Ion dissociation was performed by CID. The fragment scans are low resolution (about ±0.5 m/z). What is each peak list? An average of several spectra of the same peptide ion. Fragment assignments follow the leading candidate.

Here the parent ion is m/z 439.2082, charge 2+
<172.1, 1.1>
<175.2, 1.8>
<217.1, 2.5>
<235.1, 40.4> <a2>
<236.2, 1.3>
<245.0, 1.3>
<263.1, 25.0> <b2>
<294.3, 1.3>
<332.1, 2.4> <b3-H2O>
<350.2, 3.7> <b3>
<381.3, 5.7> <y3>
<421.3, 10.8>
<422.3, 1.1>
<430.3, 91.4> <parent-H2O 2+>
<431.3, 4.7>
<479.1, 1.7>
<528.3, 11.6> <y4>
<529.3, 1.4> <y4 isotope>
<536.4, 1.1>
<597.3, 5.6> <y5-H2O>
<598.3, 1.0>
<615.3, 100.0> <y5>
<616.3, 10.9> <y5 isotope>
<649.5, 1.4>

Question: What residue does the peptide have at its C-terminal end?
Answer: K = lysine.

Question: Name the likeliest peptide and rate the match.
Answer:
1. DFSFSFK: high

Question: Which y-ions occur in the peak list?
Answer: y3, y4 and y5.

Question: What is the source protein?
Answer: Probable mitochondrial import receptor subunit tom40 (tom40, O13656), residues 146 to 152.

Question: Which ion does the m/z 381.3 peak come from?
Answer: Ion y3 is the peak at m/z 381.3: the last 3 residues (SFK), charge 1+.

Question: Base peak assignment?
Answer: You are looking at y5 at m/z 615.3, which corresponds to the last 5 residues (SFSFK), charge 1+.